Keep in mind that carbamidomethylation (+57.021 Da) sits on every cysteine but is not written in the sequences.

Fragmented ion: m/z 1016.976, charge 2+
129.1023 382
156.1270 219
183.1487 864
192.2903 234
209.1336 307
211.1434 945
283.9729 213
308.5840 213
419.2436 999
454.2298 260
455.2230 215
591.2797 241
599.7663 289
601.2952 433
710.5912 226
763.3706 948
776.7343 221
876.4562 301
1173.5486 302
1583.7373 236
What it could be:
1. [+26.0157]-LAENFCVCHLATGDMLR (confidence 40%)
Peak assignments:
183.1487 → a2
211.1434 → b2
419.2436 → y3
454.2298 → b4
601.2952 → b5
763.3706 → y7
876.4562 → y8
1173.5486 → y10

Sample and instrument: Sample organism: Homo sapiens. Recorded for this sample: run type: fraction series; material: kidney cortex biopsy, pooled; fraction: gel slice 19. The digestion used trypsin. Instrument used: Q Exactive HF.